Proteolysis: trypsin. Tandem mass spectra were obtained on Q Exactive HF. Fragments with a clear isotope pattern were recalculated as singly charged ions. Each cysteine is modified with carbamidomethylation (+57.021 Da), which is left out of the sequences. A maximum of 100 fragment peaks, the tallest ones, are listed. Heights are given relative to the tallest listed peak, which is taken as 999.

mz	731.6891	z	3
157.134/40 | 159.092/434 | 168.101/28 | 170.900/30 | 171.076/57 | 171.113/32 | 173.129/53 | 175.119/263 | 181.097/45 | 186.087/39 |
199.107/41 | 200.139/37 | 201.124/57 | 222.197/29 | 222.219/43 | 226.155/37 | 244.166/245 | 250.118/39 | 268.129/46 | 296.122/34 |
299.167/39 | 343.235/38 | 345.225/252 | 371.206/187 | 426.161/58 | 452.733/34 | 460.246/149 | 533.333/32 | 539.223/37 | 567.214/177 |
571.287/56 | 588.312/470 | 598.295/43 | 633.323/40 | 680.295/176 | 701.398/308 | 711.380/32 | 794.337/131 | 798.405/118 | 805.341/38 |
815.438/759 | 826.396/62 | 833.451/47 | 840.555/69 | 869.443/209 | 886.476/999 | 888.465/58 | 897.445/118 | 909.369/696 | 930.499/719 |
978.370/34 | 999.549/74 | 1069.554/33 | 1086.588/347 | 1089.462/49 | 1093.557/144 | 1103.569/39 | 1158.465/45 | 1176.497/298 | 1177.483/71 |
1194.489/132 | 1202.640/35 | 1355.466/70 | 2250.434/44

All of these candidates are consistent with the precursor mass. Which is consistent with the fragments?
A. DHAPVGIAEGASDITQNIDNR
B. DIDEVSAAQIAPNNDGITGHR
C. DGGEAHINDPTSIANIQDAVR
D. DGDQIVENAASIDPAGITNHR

Choose C, DGGEAHINDPTSIANIQDAVR. Matched ions (b and y): 1 for A, 1 for B, 14 for C and 2 for D.

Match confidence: 99%
Assignments:
171.113,internal AV
173.129,internal SI-CO
175.119,y1
181.097,internal PT-H2O
186.087,internal AN
199.107,internal PT
201.124,internal SI
345.225,y3
460.246,y4
539.223,a6
567.214,b6
571.287,y5-NH3
588.312,y5
680.295,b7
701.398,y6
794.337,b8
798.405,y7-NH3
815.438,y7
869.443,y8-NH3
886.476,y8
909.369,b9
999.549,y9
1069.554,y10-NH3
1086.588,y10
1089.462,b11-H2O
1176.497,b12-H2O
1177.483,b12-NH3
1194.489,b12